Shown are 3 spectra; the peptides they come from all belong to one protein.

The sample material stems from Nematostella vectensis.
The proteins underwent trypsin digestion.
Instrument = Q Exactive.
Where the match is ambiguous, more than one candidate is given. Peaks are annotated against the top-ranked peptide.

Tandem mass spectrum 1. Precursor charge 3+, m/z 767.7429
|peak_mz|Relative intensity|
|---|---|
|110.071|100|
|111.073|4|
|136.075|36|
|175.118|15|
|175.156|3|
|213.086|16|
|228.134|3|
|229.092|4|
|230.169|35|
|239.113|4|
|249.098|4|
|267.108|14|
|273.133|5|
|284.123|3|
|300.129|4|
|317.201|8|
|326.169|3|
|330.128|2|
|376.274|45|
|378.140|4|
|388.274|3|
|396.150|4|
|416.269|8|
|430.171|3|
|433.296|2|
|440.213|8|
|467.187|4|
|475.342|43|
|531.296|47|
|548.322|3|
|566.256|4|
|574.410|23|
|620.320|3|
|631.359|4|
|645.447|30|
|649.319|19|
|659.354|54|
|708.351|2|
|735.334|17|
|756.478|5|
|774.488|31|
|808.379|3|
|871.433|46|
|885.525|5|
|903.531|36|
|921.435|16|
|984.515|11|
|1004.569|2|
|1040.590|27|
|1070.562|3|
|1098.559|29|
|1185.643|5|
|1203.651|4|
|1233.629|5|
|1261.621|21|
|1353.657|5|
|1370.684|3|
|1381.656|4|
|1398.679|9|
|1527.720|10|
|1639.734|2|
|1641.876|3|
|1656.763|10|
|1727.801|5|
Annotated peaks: 110.071 imm(H); 111.073 imm(H) isotope; 136.075 imm(Y); 213.086 int(PD); 228.134 int(LN); 230.169 tag ion; 239.113 int(HE-CO); 249.098 int(HE-H2O); 267.108 int(HE); 317.201 b1; 326.169 int(PDL); 330.128 int(EEA); 376.274 y1; 378.140 int(HEE-H2O); 388.274 a2; 396.150 int(HEE); 416.269 b2; 430.171 int(YHE); 440.213 int(VDQP); 467.187 int(HEEA); 475.342 y2; 531.296 b3; 574.410 y3; 631.359 a4; 645.447 y4; 659.354 b4; 756.478 y5-H2O; 774.488 y5; 871.433 b6; 885.525 y6-H2O; 903.531 y6; 984.515 b7; 1040.590 y7; 1070.562 a8; 1098.559 b8; 1185.643 y8-H2O; 1203.651 y8; 1233.629 a9; 1261.621 b9; 1370.684 a10; 1381.656 b10-NH3; 1398.679 b10; 1527.720 b11; 1639.734 b12-NH3; 1656.763 b12; 1727.801 b13
Best hit: [TMT6plex]-SVDQPDLNYHEEAVVK[TMT6plex]
Confidence: 0.99
Competing matches: none

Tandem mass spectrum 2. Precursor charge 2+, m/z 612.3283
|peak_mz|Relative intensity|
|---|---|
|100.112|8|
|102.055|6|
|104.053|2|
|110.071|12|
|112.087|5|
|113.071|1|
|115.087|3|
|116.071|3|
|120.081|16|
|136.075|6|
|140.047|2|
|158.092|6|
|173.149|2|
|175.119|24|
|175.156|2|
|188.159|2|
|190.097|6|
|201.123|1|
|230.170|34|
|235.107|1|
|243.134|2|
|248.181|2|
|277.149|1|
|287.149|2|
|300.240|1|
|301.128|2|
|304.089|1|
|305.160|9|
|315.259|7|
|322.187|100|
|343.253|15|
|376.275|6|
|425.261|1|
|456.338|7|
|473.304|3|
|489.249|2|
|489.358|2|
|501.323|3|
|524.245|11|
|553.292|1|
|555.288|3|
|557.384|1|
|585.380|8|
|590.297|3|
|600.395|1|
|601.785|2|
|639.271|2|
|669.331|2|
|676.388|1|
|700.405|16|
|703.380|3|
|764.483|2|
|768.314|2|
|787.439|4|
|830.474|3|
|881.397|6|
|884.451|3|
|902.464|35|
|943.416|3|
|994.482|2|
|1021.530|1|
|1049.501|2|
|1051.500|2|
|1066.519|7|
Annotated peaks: 102.055 imm(E); 112.087 imm(R-NH3); 120.081 imm(F); 158.092 y1-NH3; 175.119 y1; 230.170 tag ion; 243.134 int(LE); 305.160 y2-NH3; 315.259 a1; 322.187 y2; 343.253 b1; 456.338 b2; 524.245 y4; 557.384 a3; 585.380 b3; 639.271 y5; 700.405 b4; 768.314 y6; 787.439 b5; 881.397 y7; 884.451 b6-H2O; 902.464 b6
Best hit: [TMT6plex]-LLEDSDFR
Confidence: 0.99
Competing matches: none

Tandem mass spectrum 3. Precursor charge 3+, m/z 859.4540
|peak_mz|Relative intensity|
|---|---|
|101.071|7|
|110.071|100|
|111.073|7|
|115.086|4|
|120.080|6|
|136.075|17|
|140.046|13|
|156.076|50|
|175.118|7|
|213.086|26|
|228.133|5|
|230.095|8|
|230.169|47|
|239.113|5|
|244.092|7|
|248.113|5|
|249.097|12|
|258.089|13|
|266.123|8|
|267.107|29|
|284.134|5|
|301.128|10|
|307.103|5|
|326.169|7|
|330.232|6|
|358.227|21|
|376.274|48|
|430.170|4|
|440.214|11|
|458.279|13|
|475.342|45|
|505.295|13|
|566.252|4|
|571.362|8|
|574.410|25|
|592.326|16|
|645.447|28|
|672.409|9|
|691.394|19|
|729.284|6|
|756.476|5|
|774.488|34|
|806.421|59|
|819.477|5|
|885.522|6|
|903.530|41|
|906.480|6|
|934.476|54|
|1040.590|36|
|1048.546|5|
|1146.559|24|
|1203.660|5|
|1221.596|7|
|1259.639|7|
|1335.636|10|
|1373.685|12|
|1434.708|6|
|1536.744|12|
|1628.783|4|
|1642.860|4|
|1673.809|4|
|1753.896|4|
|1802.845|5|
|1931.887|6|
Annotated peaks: 101.071 imm(Q); 110.071 imm(H); 111.073 imm(H) isotope; 120.080 imm(F); 136.075 imm(Y); 213.086 int(PD); 228.133 int(LN); 230.169 tag ion; 239.113 int(HE-CO); 244.092 int(DQ); 249.097 int(HE-H2O); 267.107 int(HE); 301.128 int(YH); 326.169 int(PDL); 330.232 a1; 358.227 b1; 376.274 y1; 430.170 int(YHE); 440.214 int(VDQP); 475.342 y2; 505.295 b2; 574.410 y3; 592.326 b3; 645.447 y4; 691.394 b4; 756.476 y5-H2O; 774.488 y5; 806.421 b5; 885.522 y6-H2O; 903.530 y6; 906.480 a6; 934.476 b6; 1040.590 y7; 1146.559 b8; 1203.660 y8; 1259.639 b9; 1373.685 b10; 1536.744 b11; 1642.860 y12; 1673.809 b12; 1753.896 y13-NH3; 1802.845 b13; 1931.887 b14
Best hit: [TMT6plex]-QFSVDQPDLNYHEEAVVK[TMT6plex]
Confidence: 0.99
Competing matches: none

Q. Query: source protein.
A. Glycosyl hydrolase family 13 catalytic domain-containing protein (NEMVEDRAFT_v1g122234, A7SL23).

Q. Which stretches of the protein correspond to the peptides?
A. QFSVDQPDLNYHEEAVVK (120-137), SVDQPDLNYHEEAVVK (122-137), LLEDSDFR (162-169).

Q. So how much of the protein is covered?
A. The peptides include 26 of the 195 residues of the protein (13%).